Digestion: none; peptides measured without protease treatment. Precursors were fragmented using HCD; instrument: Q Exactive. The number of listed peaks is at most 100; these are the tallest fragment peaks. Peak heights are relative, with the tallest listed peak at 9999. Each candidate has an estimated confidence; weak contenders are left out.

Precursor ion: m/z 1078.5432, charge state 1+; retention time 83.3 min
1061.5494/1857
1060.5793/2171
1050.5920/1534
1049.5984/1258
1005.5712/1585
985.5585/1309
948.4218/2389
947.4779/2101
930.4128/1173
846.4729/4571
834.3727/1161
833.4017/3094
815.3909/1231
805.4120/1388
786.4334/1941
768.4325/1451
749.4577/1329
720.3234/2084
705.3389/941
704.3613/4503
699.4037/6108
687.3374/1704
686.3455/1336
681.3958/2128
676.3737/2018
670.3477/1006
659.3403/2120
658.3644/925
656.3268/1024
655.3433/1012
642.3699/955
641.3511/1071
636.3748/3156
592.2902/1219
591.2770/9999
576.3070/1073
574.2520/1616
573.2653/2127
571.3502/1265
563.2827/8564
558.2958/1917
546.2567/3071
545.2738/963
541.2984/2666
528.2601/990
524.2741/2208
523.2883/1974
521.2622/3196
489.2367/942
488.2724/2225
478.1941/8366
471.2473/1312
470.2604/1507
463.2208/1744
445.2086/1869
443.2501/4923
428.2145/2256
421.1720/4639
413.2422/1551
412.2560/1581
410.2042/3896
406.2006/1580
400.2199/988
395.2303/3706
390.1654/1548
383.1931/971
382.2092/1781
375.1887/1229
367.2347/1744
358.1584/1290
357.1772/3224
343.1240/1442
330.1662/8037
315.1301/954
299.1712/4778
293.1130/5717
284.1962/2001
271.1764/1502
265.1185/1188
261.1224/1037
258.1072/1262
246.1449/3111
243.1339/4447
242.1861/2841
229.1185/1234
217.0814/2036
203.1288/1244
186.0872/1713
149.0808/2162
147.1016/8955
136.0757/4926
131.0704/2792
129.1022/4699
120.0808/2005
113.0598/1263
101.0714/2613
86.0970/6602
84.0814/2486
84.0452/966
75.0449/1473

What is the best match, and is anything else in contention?
YEQGILENI (prob. 99%)

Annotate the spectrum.
591.2770 -> b5 | 563.2827 -> a5 | 478.1941 -> b4 | 86.0970 -> imm. L/I | 293.1130 -> b2 | 136.0757 -> imm. Y | 299.1712 -> internal-QGI | 421.1720 -> b3 | 704.3613 -> b6 | 357.1772 -> y3-H2O | 246.1449 -> y2 | 833.4017 -> b7 | 101.0714 -> imm. Q | 428.2145 -> internal-EQGI | 488.2724 -> y4 | 573.2653 -> b5-H2O | 284.1962 -> internal-GIL | 786.4334 -> y7 | 687.3374 -> b6-NH3 | 574.2520 -> b5-NH3 | 412.2560 -> internal-QGIL | 413.2422 -> internal-GILE | 470.2604 -> y4-H2O | 768.4325 -> y7-H2O | 805.4120 -> a7 | 686.3455 -> b6-H2O | 471.2473 -> y4-NH3 | 815.3909 -> b7-H2O | 375.1887 -> y3 | 265.1185 -> a2 | 930.4128 -> b8-NH3 | 641.3511 -> y6-NH3 | 84.0452 -> imm. E-H2O | 315.1301 -> internal-EQG

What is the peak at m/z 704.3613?
The signal at m/z 704.3613 corresponds to b6, namely the first 6 residues (YEQGIL), charge 1+.